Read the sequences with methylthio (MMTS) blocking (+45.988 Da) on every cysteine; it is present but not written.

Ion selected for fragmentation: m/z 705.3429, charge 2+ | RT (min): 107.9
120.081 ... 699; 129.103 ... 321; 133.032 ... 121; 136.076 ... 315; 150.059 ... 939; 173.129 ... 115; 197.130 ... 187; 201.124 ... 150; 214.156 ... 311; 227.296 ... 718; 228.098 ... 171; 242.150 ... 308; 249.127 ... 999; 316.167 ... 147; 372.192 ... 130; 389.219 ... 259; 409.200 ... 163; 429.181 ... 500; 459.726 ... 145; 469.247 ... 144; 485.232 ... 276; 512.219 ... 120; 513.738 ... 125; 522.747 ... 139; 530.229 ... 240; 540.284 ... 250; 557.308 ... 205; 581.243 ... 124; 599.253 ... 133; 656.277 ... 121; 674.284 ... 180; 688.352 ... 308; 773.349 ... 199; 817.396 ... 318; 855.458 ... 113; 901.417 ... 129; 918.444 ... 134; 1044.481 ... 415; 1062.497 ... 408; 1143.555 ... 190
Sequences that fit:
* QIFPAMETSGVVM, probability 0.99
Molecular formula: C62H100N14O19S2
Theoretical neutral mass: 1408.6731 Da
Mass error: -1.3 ppm
Measured neutral mass: 1408.671 Da
Ion assignments: imm(F) (120.08); y1 (150.06); a2 (214.16); b2 (242.15); y2 (249.13); int FPA (316.17); b3-NH3 (372.19); b3 (389.22); int PAME (429.18); b4-NH3 (469.25); int PAMET (530.23); b5-NH3 (540.28); b5 (557.31); b6 (688.35); b7 (817.40); b8-NH3 (901.42); b8 (918.44); b10-H2O (1044.48); b10 (1062.50); b11-H2O (1143.56)

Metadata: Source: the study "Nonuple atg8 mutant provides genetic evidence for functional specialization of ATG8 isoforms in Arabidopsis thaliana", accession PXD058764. Organism of origin: Arabidopsis thaliana. Sample details: strain: Col-0; material: seedlings, 7-day-old; extract: streptavidin pull-down of biotinylated proteins, on-bead trypsin digest. Proteins were digested with trypsin. The measurements used Orbitrap Exploris 480 as the mass spectrometer and HCD for fragmentation.